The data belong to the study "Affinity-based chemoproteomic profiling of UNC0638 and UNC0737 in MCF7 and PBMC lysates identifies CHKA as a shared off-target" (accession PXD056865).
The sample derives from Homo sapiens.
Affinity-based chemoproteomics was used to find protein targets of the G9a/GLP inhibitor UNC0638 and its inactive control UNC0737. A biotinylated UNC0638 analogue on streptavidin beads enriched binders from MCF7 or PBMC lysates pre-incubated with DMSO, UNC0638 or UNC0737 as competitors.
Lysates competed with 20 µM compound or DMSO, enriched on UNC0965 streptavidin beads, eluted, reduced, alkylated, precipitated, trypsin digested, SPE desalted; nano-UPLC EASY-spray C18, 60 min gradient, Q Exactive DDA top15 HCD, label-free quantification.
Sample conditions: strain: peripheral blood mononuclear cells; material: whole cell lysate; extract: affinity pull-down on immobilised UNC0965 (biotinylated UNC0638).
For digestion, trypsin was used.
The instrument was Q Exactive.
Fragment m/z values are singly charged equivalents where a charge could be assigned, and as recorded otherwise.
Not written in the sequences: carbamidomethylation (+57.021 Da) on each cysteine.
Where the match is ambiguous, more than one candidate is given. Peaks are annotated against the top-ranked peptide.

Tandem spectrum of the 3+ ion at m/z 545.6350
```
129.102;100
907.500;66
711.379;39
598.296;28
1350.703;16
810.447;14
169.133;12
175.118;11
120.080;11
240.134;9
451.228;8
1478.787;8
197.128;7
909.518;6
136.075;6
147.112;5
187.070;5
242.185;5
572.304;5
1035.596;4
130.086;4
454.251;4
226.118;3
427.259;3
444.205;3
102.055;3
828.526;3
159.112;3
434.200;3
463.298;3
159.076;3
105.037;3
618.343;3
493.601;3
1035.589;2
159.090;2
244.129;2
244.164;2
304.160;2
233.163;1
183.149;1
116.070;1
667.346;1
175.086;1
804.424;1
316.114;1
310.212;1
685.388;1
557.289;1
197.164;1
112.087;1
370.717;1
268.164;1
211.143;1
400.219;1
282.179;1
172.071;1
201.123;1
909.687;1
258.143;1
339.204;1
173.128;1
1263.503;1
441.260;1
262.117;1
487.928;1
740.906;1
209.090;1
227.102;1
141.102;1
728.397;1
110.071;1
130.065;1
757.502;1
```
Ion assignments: 175.118 [y1], 304.160 [y2], 451.228 [y3], 226.118 [y3++], 598.296 [y4], 711.379 [y5], 810.447 [y6], 907.500 [y7], 454.251 [y7++], 1035.596 [y8], 618.343 [y10++], 1350.703 [y11], 1478.787 [y12], 493.601 [y12+++], 400.219 [b3], 728.397 [b6], 434.200 [y3-NH3], 667.346 [y11-NH3++], 268.164 [b2-NH3], 129.102 [a1], 159.076 [internal DA-CO], 169.133 [internal PV-CO], 187.070 [internal DA], 197.128 [internal PV], 240.134 [internal EK-H2O], 244.129 [internal KD], 258.143 [internal EK], 310.212 [internal PVL], 316.114 [internal DAE], 444.205 [internal KDAE], 102.055 [immonium E], 112.087 [immonium R-NH3], 120.080 [immonium F]
Ranking:
- (carb)-LKDAEKPVLFFER, probability 75%
- LK(carb)DAEKPVLFFER, probability 10%
The fragments leave the site open.
Protein match: Deoxycytidine kinase (DCK, P27707) | Residues: 116-128